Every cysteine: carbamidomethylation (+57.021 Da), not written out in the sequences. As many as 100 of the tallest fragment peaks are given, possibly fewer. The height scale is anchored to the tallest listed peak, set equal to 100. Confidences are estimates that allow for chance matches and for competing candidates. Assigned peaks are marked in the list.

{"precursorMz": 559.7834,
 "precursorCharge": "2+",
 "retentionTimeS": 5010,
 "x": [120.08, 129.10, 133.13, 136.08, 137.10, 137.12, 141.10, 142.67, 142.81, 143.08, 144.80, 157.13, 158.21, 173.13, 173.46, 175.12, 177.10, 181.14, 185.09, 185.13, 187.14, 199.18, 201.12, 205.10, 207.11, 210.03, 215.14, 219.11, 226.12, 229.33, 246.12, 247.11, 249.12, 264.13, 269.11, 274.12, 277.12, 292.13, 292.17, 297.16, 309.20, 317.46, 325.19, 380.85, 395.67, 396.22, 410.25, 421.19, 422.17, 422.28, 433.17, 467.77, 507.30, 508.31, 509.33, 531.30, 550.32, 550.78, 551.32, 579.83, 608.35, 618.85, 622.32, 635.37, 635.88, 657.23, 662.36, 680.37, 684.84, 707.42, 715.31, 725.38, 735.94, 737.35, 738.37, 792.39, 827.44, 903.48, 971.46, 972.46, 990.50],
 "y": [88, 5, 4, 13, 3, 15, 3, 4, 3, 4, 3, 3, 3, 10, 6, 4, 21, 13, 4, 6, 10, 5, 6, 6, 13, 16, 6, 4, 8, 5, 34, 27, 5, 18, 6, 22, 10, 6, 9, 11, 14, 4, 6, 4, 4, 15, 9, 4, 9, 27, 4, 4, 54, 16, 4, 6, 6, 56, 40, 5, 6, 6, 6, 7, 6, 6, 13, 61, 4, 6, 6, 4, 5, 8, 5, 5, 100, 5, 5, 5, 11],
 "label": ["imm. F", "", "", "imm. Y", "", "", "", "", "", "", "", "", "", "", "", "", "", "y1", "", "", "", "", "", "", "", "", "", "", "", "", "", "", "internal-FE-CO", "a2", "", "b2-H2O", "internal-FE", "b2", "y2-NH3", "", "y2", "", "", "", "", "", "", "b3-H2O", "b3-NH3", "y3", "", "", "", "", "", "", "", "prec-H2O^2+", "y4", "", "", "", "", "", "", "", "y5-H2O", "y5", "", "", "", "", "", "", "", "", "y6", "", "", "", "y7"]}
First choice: QYFEEIQR(+6) (0.99)
Modifications: a heavy SILAC label on R8
Formula: C44[13C]6H73N13O16
Precursor error: +2.0 ppm
Intensity explained: 51%
Cleavages seen: 7 of 7
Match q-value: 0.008
Protein match: Nuclear receptor coactivator 5 (NCOA5, Q9HCD5)
Residues: 183-190
Stretches of unproven order: none

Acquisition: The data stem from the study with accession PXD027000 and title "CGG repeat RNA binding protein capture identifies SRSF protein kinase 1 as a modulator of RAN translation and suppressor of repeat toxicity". The sample was obtained from Homo sapiens. Digestion of the proteins employed trypsin. MS instrument: Orbitrap Fusion | fragmentation: HCD.